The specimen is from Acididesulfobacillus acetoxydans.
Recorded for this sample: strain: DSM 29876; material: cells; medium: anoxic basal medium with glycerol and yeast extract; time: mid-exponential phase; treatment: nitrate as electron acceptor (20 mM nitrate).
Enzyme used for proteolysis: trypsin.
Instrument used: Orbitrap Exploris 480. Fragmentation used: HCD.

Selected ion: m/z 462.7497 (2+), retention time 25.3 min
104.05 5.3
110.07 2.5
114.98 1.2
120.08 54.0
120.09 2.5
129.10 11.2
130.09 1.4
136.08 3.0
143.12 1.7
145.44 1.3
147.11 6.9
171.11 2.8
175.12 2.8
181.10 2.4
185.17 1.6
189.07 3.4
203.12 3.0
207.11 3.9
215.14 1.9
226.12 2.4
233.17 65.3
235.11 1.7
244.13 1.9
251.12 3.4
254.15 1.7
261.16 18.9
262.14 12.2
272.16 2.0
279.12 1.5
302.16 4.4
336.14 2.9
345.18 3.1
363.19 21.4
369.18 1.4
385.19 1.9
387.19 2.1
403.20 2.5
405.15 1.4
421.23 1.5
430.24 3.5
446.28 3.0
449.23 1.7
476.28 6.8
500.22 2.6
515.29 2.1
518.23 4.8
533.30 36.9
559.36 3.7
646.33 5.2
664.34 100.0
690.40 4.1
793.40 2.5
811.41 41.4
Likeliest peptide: LFMGLTDK (99%)
Modified residues: none | Theoretical neutral mass: 923.4786 Da | Precursor error: +6.7 ppm | Backbone bonds with an ion: 7 of 7 | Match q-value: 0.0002 | Species: Acididesulfobacillus acetoxydans | Observed mass: 923.485 Da | Stretches of unproven order: none
Peak identities: 664.34 -> y6 | 233.17 -> a2 | 120.08 -> imm. F | 811.41 -> y7 | 533.30 -> y5 | 363.19 -> y3 | 261.16 -> b2 | 262.14 -> y2 | 129.10 -> y1-H2O | 147.11 -> y1 | 476.28 -> y4 | 104.05 -> imm. M | 646.33 -> y6-H2O | 302.16 -> internal MGL | 251.12 -> internal FM-CO | 189.07 -> internal MG | 345.18 -> y3-H2O | 336.14 -> internal FMG | 171.11 -> internal GL | 403.20 -> internal MGLT | 387.19 -> internal GLTD | 515.29 -> y5-H2O | 244.13 -> y2-H2O | 215.14 -> internal LT | 143.12 -> internal GL-CO | 279.12 -> internal FM | 130.09 -> y1-NH3